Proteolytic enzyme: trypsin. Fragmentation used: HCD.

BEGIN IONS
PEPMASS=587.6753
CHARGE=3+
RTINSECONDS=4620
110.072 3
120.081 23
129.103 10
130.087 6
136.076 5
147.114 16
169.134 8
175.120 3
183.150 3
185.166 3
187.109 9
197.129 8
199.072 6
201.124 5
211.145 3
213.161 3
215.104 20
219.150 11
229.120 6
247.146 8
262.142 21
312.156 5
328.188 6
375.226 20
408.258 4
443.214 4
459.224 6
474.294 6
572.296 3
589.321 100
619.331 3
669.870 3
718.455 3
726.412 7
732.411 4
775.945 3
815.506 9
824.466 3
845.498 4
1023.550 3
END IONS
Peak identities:
m/z 147.114: y1 +K
m/z 1023.550: y11
m/z 669.870: y14^2 +TTI
m/z 726.412: y15^2 +I
m/z 775.945: y16^2 +V
m/z 824.466: y17^2 +P
m/z 211.145: b2 +IP
m/z 129.103: y1-H2O
m/z 130.087: y1-NH3
m/z 312.156: y6-NH3^2
m/z 183.150: a2
Possible peptides: {"IPVITTIAGALATADAIK with a sodium ion in place of a proton (+21.982 Da) (unlocalised)": "40%", "something else": "60%"}